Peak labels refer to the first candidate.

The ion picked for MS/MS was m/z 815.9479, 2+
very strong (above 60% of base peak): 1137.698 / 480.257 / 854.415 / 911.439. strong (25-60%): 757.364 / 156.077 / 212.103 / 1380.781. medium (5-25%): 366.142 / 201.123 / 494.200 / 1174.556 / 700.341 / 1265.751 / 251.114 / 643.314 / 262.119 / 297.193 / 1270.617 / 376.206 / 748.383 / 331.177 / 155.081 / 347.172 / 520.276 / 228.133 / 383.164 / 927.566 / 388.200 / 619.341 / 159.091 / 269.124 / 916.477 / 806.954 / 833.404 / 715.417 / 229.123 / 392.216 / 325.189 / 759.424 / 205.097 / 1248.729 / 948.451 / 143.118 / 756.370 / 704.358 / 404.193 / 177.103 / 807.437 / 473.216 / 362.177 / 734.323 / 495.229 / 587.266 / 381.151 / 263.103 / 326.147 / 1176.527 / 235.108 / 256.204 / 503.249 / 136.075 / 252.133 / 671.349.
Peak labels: {"251.11": "b2", "366.14": "b3", "381.15": "int HDQ", "494.20": "b4", "715.42": "y6", "759.42": "y13++", "806.95": "p-H2O++", "807.44": "p-NH3++", "916.48": "b8", "927.57": "y8", "1137.70": "y10", "1248.73": "y11-NH3", "1265.75": "y11", "1380.78": "y12"}
Peptide call: [Acetyl]-AHDQPLLVVQEALR
Est. probability: 90%
Share of listed intensity explained: 27%; From protein: AFG2-interacting ribosome maturation factor (Airim, Q499E6); Position in protein: 2-15; Organism: Mus musculus; Residues whose order the peaks leave open: P5-L6, L7-V8, V9-R14

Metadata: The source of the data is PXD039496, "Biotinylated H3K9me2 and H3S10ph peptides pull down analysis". The sample was taken from Mus musculus. Experimental condition: strain: EGFP-SSC cell line; material: spermatogonial stem cell lysate; treatment: H3K9me2 peptide bait; time: 48 h differentiation co-culture; extract: biotin-streptavidin peptide pull-down, on-bead digest. Digest: trypsin. MS instrument: Orbitrap Fusion Lumos. The peak lists were processed by MaxQuant, which moves fragments of known charge to their 1+ m/z.